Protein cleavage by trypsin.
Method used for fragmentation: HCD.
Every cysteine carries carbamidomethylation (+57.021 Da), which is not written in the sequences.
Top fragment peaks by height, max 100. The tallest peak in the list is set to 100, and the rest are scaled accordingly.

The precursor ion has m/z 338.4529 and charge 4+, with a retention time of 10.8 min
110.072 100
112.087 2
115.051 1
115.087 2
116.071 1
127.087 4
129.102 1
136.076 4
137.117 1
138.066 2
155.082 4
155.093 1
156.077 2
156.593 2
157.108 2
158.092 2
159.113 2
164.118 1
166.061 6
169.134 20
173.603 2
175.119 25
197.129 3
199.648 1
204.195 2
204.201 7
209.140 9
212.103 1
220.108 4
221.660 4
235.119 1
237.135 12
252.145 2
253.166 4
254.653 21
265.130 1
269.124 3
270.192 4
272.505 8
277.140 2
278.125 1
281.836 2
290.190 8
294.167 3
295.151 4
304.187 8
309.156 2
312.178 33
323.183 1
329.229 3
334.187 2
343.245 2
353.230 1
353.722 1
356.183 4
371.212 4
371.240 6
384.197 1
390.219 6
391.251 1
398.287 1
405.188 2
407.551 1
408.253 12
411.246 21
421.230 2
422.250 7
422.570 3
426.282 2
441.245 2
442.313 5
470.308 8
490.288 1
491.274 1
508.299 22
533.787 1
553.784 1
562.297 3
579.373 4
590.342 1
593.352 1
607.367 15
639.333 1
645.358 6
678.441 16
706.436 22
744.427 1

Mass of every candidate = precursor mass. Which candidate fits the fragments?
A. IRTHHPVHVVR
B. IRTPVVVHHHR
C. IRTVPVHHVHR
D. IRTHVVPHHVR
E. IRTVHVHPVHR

Candidate E. For the b and y ions, the match counts are 11 for A, 5 for B, 8 for C, 15 for D and 19 for E.

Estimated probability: 0.99
Ions assigned: 110.072 Imm-H, 312.178 y2, 175.119 y1, 508.299 y4, 706.436 b6, 254.653 y4^2+, 411.246 y3, 169.134 internal PV-CO, 678.441 a6, 607.367 b5, 237.135 internal VH, 209.140 internal VH-CO, 304.187 b5^2+, 470.308 b4, 422.250 b7^2+, 645.358 y5, 371.240 b3, 442.313 a4, 579.373 a5, 127.087 b2-NH3^2+, 270.192 b2, 295.151 y2-NH3, 253.166 b2-NH3, 294.167 y2-H2O, 197.129 internal PV, 156.593 y2^2+, 112.087 Imm-R-NH3, 343.245 a3, 158.092 y1-NH3, 157.108 y1-H2O, 281.836 b7^3+, 441.245 y7^2+, 334.187 internal VHP, 744.427 y6, 235.119 internal HP, 323.183 y5^2+, 353.722 b6^2+, 491.274 y4-NH3, 490.288 y4-H2O, 353.230 b3-H2O, 590.342 b5-NH3